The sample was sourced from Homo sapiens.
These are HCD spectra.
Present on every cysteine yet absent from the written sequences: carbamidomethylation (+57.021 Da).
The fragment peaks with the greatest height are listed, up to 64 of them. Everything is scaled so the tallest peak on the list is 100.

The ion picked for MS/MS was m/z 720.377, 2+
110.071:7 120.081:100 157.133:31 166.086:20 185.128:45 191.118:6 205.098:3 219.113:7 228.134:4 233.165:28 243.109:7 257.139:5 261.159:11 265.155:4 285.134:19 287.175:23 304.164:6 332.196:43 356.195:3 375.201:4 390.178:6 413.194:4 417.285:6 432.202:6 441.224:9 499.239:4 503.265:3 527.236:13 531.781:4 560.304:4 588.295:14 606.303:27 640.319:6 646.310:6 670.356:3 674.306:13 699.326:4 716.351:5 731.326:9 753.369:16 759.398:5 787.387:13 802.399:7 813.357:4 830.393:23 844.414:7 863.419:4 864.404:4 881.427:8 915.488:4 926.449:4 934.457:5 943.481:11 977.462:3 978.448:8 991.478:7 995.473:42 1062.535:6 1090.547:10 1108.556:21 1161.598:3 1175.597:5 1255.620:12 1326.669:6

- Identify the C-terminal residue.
  Phenylalanine [F].

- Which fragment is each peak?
  y1 +F 166.086, y2 +V 265.155, y5 +HFG 606.303, y6 +F 753.369, y7 +Q 881.427, y8 +N 995.473, y9 +L 1108.556, y10 +F 1255.620, y11 +A 1326.669, b2 +LA 185.128, b3 +F 332.196, b10 1175.597, y3-H2O 304.164, y7-NH3 864.404, y8-NH3 978.448, b6-NH3 670.356, a2 157.133, int(AF-CO) 191.118, int(FG) 205.098, int(AF) 219.113, int(LN) 228.134, int(FL-CO) 233.165, int(NQ) 243.109, int(FH-CO) 257.139, int(FL) 261.159, int(FH) 285.134, int(LNQ) 356.195, int(FLN) 375.201, int(NQF) 390.178, int(QFH) 413.194, int(FHF) 432.202, int(HFGV) 441.224, int(FLNQ) 503.265, int(NQFH) 527.236, H immonium 110.071, F immonium 120.081

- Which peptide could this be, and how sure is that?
    LAFLNQFHFGVF	confident, 99%

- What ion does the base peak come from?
  m/z 120.081 represents F immonium, namely the immonium ion of phenylalanine.

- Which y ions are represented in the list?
  y1, y2, y5, y6, y7, y8, y9, y10 and y11.

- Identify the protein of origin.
  V-type proton ATPase subunit d 1 (ATP6V0D1, P61421), residues 304 to 315.

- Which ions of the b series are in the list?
  b2, b3 and b10.